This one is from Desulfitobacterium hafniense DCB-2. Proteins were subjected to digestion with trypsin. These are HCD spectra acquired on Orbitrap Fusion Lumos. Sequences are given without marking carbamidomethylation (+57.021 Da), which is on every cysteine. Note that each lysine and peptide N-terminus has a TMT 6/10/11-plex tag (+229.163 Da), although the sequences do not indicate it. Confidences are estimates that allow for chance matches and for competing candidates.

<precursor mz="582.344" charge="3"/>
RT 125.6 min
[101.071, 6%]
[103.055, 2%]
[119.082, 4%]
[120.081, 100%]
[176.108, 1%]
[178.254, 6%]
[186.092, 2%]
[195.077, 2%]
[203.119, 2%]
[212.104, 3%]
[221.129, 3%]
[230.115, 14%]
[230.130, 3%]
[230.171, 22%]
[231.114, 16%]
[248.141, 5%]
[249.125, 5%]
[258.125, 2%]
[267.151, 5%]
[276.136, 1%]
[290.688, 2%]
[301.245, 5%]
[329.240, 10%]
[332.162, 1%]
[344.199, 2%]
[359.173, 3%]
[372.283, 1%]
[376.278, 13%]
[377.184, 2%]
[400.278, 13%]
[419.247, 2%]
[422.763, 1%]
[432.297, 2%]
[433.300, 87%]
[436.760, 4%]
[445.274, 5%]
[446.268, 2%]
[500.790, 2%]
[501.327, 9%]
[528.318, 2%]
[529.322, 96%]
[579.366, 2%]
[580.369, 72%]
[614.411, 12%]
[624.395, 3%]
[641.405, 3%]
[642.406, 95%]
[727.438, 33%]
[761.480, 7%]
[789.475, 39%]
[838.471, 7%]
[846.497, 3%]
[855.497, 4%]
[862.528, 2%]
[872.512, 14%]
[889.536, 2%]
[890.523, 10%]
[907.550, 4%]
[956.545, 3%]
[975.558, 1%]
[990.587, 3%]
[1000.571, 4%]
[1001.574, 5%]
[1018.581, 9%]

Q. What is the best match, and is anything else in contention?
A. {"VAEIFTQFFGK": 0.99}

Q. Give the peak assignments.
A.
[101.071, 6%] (immonium Q)
[103.055, 2%] (none)
[119.082, 4%] (none)
[120.081, 100%] (immonium F)
[176.108, 1%] (none)
[178.254, 6%] (none)
[186.092, 2%] (none)
[195.077, 2%] (none)
[203.119, 2%] (none)
[212.104, 3%] (internal TQ-H2O)
[221.129, 3%] (internal FT-CO)
[230.115, 14%] (internal TQ)
[230.130, 3%] (none)
[230.171, 22%] (tag ion)
[231.114, 16%] (internal FT-H2O)
[248.141, 5%] (internal QF-CO)
[249.125, 5%] (internal FT)
[258.125, 2%] (none)
[267.151, 5%] (none)
[276.136, 1%] (internal QF)
[290.688, 2%] (y3^2)
[301.245, 5%] (a1)
[329.240, 10%] (b1)
[332.162, 1%] (none)
[344.199, 2%] (none)
[359.173, 3%] (internal FTQ-H2O)
[372.283, 1%] (a2)
[376.278, 13%] (y1)
[377.184, 2%] (internal FTQ)
[400.278, 13%] (b2)
[419.247, 2%] (none)
[422.763, 1%] (none)
[432.297, 2%] (none)
[433.300, 87%] (y2)
[436.760, 4%] (none)
[445.274, 5%] (none)
[446.268, 2%] (none)
[500.790, 2%] (none)
[501.327, 9%] (a3)
[528.318, 2%] (none)
[529.322, 96%] (b3)
[579.366, 2%] (none)
[580.369, 72%] (y3)
[614.411, 12%] (a4)
[624.395, 3%] (b4-H2O)
[641.405, 3%] (none)
[642.406, 95%] (b4)
[727.438, 33%] (y4)
[761.480, 7%] (a5)
[789.475, 39%] (b5)
[838.471, 7%] (y5-NH3)
[846.497, 3%] (none)
[855.497, 4%] (y5)
[862.528, 2%] (a6)
[872.512, 14%] (b6-H2O)
[889.536, 2%] (none)
[890.523, 10%] (b6)
[907.550, 4%] (none)
[956.545, 3%] (y6)
[975.558, 1%] (none)
[990.587, 3%] (a7)
[1000.571, 4%] (b7-H2O)
[1001.574, 5%] (b7-H2O isotope)
[1018.581, 9%] (b7)

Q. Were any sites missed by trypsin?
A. Zero.